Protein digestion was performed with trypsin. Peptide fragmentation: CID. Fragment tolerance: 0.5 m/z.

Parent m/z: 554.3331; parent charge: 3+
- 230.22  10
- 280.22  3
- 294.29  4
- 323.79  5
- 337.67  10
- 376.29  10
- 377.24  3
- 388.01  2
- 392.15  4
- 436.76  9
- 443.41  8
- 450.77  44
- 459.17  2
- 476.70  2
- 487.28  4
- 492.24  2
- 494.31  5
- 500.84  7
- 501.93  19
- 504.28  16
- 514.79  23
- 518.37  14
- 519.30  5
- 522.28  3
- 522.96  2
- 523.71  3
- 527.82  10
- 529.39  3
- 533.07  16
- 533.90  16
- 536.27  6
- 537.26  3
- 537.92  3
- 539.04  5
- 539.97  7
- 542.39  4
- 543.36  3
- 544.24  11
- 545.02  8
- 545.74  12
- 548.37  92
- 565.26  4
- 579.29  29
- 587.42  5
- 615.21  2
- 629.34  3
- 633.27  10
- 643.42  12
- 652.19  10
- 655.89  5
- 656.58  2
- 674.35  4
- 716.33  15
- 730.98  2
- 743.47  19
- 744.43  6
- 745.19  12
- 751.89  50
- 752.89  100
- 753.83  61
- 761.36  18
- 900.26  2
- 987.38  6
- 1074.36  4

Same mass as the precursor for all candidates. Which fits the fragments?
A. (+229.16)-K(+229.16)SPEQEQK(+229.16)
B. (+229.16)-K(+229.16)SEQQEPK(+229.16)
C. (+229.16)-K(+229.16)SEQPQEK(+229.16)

It is A, (+229.16)-K(+229.16)SPEQEQK(+229.16).

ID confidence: 99%
Interpreted peaks:
376.29,y1
504.28,y2
633.27,y3
761.36,y4
987.38,y6
494.31,y6^2
537.92,y7^2
587.42,b1
674.35,b2
337.67,b2^2
450.77,b4^2
514.79,b5^2
579.29,b6^2
643.42,b7^2
487.28,y2-NH3
436.76,y5-H2O^2
743.47,a3
548.37,precursor-H2O^3
377.24,y1 isotope